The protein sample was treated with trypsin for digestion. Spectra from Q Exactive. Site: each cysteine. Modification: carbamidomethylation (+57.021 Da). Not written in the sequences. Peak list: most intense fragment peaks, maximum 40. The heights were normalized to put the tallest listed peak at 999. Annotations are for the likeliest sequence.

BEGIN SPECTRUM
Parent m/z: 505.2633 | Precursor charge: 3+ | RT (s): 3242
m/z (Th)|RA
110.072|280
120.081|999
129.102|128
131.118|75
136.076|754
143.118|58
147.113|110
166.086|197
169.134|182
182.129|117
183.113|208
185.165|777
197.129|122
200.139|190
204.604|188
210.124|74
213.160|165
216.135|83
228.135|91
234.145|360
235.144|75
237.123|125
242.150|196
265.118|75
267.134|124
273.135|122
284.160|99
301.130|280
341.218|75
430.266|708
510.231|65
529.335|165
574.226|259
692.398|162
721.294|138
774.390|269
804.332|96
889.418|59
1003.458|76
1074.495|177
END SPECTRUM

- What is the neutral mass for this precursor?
  Evaluating 3 × (m/z − 1.00728) gives 1512.768 Da.

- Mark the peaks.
  - y1 +F, 166.086
- y2 +T, 267.134
- y6, 774.390
- y7 +D, 889.418
- y8 +N, 1003.458
- y9 +A, 1074.495
- b2 +VL, 213.160
- b3 +Q, 341.218
- a2, 185.165
- immonium H, 110.072
- immonium F, 120.081

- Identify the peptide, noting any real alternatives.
  VLQVANDHRDVTF (prob. 0.99)

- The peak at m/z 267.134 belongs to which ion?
  m/z 267.134 is due to y2, that is, the last 2 residues (TF), charge 1+.

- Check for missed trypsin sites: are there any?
  1 (after R9).

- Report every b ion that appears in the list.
  b2 and b3.

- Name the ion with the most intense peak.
  m/z 120.081 is labelled immonium F, which refers to the immonium ion of phenylalanine.